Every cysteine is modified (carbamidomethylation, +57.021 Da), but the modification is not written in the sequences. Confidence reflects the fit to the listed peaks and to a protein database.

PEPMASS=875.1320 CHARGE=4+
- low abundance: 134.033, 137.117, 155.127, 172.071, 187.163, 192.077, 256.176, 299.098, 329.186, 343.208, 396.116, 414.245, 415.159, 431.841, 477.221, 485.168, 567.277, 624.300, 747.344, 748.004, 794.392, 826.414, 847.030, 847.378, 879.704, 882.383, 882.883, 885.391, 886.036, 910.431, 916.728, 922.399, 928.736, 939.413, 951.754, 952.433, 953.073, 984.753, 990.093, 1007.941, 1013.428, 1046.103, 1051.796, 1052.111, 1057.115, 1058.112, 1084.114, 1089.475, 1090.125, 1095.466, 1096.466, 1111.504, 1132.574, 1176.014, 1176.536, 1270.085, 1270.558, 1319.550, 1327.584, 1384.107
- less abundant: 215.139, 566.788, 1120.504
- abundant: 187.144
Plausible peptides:
#1 TLNGGSDAQDGNQPQHNGESNEDSK[Label:13C(6)15N(2)]DNHEASTK[Label:13C(6)15N(2)] (almost certain)
Mods: a heavy SILAC label on K25 and a heavy SILAC label on K33; Chemical formula: C123[13C]12H209N43[15N]4O62; Intensity explained: 64%; Bond coverage: 17 of 32; Protein: PC4 and SFRS1-interacting protein (PSIP1, O75475); Protein positions: 477-509; Protein's organism: Homo sapiens; Order taken from the database: T1-L2, G4-S6, A8-Q9, G11-Q13, P14-Q15, G18-E22, S24-D26, N27-E29
Assigned peaks:
  137.117 y1-H2O
  155.127 y1
  172.071 internal-NG
  187.144 a2
  215.139 b2
  256.176 y2
  329.186 b3
  343.208 y3
  414.245 y4
  415.159 internal-QDGN
  477.221 internal-PQHN
  566.788 y10++
  624.300 y11++
  747.344 y20+++
  794.392 y7
  847.030 y23+++
  847.378 y23+++ isotope
  882.383 y16++
  882.883 y16++ isotope
  885.391 y24+++
  939.413 y17++
  951.754 y26+++
  990.093 y27+++
  1007.941 y18++
  1057.115 y30+++
  1111.504 y20-H2O++
  1120.504 y20++
  1132.574 y10
  1176.014 y21-NH3++
  1270.085 y23++
  1327.584 y24++

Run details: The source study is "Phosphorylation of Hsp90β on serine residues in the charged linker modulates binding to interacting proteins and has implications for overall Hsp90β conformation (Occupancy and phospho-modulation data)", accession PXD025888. Sample origin: Homo sapiens. Acquisition was done on Orbitrap Fusion.